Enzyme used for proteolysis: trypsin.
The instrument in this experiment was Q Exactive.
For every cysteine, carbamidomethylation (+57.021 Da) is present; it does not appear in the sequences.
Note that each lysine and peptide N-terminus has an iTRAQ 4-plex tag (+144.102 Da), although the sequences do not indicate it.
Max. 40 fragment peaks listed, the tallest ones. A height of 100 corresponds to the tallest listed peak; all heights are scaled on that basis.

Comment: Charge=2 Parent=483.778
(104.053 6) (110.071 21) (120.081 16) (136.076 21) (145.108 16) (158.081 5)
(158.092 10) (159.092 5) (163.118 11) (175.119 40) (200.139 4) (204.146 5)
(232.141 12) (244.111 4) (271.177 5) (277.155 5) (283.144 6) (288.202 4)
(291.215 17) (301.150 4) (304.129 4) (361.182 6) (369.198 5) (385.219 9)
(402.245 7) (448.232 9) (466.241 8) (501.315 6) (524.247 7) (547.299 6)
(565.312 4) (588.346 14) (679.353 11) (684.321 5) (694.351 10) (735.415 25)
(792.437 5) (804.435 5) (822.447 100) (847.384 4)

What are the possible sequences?
SFSVNLR (very strong)

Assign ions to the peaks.
175.119 (y1) | 735.415 (y6) | 120.081 (immonium F) | 145.108 (cleaved tag) | 588.346 (y5) | 232.141 (b1) | 679.353 (b5) | 158.092 (y1-NH3) | 448.232 (b3-H2O) | 385.219 (y3-NH3) | 466.241 (b3) | 402.245 (y3) | 501.315 (y4) | 547.299 (b4-H2O) | 204.146 (a1) | 271.177 (y2-NH3) | 792.437 (b6) | 565.312 (b4) | 301.150 (int(SVN)) | 288.202 (y2)